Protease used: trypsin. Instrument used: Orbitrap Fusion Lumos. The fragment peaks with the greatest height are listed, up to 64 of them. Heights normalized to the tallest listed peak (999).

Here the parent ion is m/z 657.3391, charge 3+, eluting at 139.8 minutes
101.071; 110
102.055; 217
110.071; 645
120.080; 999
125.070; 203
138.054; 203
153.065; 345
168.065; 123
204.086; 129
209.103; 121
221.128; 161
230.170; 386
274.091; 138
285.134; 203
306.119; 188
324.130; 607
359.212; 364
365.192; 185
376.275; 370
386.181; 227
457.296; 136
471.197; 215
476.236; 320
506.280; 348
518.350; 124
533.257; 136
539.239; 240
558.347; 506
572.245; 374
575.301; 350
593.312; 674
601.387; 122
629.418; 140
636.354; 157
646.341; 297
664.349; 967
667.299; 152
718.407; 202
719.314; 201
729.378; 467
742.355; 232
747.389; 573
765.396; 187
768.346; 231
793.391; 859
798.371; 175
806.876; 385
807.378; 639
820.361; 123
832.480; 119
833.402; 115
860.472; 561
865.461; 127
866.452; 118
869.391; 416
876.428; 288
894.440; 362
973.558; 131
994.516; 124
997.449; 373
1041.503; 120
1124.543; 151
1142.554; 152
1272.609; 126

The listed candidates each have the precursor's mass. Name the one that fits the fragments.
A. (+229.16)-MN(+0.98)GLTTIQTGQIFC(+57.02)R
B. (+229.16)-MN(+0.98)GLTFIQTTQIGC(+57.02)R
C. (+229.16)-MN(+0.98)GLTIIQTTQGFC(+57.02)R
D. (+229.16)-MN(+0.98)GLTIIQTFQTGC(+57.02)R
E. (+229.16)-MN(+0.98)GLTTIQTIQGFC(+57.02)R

C, peptide (+229.16)-MN(+0.98)GLTIIQTTQGFC(+57.02)R.

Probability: 98%
Explained peaks: 101.071 Q immonium, 120.080 F immonium, 230.170 tag ion, 476.236 b2, 533.257 b3, 539.239 y4, 646.341 b4, 667.299 y5, 729.378 b5-H2O, 747.389 b5, 768.346 y6, 832.480 a6, 860.472 b6, 869.391 y7, 973.558 b7, 997.449 y8